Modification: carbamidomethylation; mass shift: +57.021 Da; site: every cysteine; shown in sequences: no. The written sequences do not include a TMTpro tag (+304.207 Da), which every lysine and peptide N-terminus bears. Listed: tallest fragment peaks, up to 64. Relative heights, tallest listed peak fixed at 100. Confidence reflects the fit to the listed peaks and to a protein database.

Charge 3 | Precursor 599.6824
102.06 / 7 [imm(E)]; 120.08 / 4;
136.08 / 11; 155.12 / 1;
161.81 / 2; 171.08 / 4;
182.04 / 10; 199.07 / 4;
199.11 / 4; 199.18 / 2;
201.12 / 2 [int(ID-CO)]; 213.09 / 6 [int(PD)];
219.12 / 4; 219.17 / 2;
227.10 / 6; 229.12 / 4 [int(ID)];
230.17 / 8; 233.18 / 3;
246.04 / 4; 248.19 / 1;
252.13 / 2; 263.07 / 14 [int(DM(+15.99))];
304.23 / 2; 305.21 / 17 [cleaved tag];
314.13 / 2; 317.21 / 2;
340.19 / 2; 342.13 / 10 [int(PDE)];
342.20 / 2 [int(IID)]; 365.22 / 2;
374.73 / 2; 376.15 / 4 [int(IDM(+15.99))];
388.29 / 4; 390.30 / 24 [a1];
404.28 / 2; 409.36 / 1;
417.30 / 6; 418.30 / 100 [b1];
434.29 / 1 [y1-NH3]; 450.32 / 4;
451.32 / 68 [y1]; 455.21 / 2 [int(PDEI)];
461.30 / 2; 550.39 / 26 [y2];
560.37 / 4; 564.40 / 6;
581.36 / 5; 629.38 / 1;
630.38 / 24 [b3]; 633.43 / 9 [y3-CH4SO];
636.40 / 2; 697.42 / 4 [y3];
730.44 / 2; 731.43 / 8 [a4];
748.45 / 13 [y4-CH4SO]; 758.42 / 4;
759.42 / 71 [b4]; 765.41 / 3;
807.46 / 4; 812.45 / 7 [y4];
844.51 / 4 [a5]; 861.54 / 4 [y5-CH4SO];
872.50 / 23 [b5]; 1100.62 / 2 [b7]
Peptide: IPDEIIDM(+15.99)VK
How sure: near certain, 99%
Molecular formula: C68[13C]14H139N13[15N]4O24S
Intensity explained: 77%
Taxon: Homo sapiens
Neutral mass: 1796.025 Da
Order not fixed by the main ion series: P2-D3

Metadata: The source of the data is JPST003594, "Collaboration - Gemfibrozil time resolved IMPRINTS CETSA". Sample origin: Homo sapiens. Experimental condition: strain: PC3; fraction: 12. Digestion protease: trypsin. The measurements used Q Exactive as the mass spectrometer and HCD for fragmentation.